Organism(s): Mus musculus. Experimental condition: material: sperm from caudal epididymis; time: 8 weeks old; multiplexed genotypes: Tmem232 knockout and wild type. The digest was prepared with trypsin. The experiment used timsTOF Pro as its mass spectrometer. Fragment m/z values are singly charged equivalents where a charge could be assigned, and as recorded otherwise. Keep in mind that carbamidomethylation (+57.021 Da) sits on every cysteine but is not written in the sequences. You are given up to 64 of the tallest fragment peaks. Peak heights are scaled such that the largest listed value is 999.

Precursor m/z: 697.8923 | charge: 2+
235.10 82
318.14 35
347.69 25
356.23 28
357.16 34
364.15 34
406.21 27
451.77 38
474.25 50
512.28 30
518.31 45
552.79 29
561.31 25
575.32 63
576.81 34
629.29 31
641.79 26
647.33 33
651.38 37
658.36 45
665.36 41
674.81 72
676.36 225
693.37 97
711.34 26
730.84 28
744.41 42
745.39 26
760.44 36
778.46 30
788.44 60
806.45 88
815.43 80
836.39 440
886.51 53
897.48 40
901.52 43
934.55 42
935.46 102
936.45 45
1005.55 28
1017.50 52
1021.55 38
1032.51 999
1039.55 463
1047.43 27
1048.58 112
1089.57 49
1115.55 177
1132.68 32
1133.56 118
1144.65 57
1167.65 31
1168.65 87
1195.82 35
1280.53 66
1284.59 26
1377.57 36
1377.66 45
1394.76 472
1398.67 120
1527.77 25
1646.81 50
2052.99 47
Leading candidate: NLKPPTHLFLTN
Est. probability: 0.99
Could also be: none close
PTMs: none; Calculated mass: 1393.7718 Da; Observed mass: 1393.770 Da; Peptide ends: one end was not made by the enzyme; Residues the ladder does not order: N1-L2, P4-T6, L10-N12
Annotated peaks:
ion	m/z
b3	356.23
y10-H2O++	575.32
b6	651.38
y6	744.41
a7	760.44
b7	788.44
b8	901.52
y9-H2O	1021.55
y9	1039.55
b9	1048.58
b10-NH3	1144.65
y10	1167.65
precursor	1394.76